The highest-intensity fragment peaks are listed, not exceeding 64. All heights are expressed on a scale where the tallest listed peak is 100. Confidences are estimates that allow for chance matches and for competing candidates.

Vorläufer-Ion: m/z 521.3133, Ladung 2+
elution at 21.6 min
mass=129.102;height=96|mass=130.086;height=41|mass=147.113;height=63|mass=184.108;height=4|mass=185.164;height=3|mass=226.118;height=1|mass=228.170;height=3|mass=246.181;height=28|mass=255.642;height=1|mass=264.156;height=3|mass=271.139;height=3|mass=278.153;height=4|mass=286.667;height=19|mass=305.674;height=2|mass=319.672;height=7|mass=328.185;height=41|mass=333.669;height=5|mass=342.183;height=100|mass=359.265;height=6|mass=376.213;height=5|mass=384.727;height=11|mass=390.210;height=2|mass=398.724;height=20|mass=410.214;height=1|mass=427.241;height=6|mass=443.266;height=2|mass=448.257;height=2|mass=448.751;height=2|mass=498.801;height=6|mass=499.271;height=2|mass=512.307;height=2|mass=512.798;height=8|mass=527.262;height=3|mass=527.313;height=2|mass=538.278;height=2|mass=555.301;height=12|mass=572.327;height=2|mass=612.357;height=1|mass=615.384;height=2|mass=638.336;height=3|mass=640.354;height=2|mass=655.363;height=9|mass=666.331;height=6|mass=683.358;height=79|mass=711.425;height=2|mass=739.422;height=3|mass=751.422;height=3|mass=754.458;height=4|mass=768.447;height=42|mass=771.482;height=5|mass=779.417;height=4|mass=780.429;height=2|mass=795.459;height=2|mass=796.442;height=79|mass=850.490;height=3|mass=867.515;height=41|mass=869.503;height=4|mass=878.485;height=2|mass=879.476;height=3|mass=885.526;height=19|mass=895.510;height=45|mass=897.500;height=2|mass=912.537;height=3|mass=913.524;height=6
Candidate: [+57.0215]-VNRQQLVK, probability 0.90
Modifications: carbamidomethylation on the N-terminus
Calculated monoisotopic mass: 1040.6091 Da
Precursor mass error: +2.8 ppm
Explained intensity: 83%
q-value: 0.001
Neutral mass: 1040.612 Da
Order not fixed by the main ion series: none
Assigned peaks:
mz,ion
129.102,a1
130.086,y1-NH3
147.113,y1
228.170,y2-H2O
246.181,y2
271.139,b2
278.153,b4(2+)
333.669,b5-NH3(2+)
342.183,b5(2+)
359.265,y3
390.210,b6-NH3(2+)
398.724,b6(2+)
410.214,b3-NH3
427.241,b3
443.266,y7(2+)
448.257,b7(2+)
512.307,precursor-H2O(2+)
512.798,precursor-NH3(2+)
538.278,b4-NH3
555.301,b4
615.384,y5
655.363,a5
666.331,b5-NH3
683.358,b5
754.458,y6-NH3
768.447,a6
771.482,y6
779.417,b6-NH3
796.442,b6
867.515,a7
878.485,b7-NH3
885.526,y7
895.510,b7

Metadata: Cleaved with trypsin. Instrument: Orbitrap Exploris 480, HCD.